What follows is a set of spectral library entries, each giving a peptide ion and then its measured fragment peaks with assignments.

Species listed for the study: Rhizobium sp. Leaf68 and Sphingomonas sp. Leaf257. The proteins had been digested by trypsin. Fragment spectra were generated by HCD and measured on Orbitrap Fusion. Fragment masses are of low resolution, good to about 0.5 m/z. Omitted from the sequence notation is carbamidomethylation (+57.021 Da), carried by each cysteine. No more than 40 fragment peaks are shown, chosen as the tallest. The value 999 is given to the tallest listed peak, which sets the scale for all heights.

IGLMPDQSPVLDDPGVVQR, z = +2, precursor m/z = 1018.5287
{171.17, 53} (b2),{175.11, 50} (y1),{213.08, 59},{239.18, 94},{283.41, 37}
{284.17, 360} (b3),{285.16, 78},{302.17, 47},{303.18, 54} (y2),{339.25, 151}
{341.12, 152},{387.32, 55} (a4),{395.26, 36},{402.28, 118} (y3),{410.18, 60}
{415.20, 38} (b4),{428.20, 115},{540.26, 42},{559.34, 46},{598.40, 63}
{624.34, 52},{655.40, 999} (y6),{656.40, 336} (y6 isotope),{657.39, 49},{737.42, 38} (b7-H2O)
{770.45, 128} (y7),{771.47, 45} (y7 isotope),{802.77, 68},{803.44, 57},{811.69, 360} (y15++)
{812.53, 87},{842.47, 34} (b8),{877.64, 87},{885.45, 80} (y8),{967.45, 62}
{968.43, 47},{998.55, 92} (y9),{999.44, 73} (y9 isotope),{1194.71, 44} (y11),{1195.69, 37} (y11 isotope)
Probability correct: 0.99

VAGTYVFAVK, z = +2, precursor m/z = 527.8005
{120.04, 102} (imm. F),{129.09, 157} (y1-H2O),{136.07, 102} (imm. Y),{143.09, 999} (a2),{147.09, 208} (y1)
{170.37, 69},{171.09, 708} (b2),{175.16, 85},{219.17, 108},{228.13, 91} (b3)
{246.19, 142} (y2),{263.13, 78},{276.21, 82},{304.16, 137},{317.14, 157} (y3)
{318.11, 110},{410.19, 72},{421.33, 78},{433.61, 92},{447.18, 76} (y4-NH3)
{464.29, 261} (y4),{465.21, 81} (y4 isotope),{469.32, 168} (y9-H2O++),{474.22, 109} (b5-H2O),{481.05, 79}
{492.28, 140} (b5),{563.40, 149} (y5),{564.39, 72} (y5 isotope),{598.30, 116},{606.86, 526}
{621.39, 169},{639.37, 121},{674.45, 80},{726.54, 236} (y6),{827.49, 94} (y7)
{866.55, 126} (y8-H2O),{884.52, 717} (y8),{885.44, 147} (y8 isotope),{937.49, 98} (y9-H2O),{955.63, 362} (y9)
Probability correct: 0.99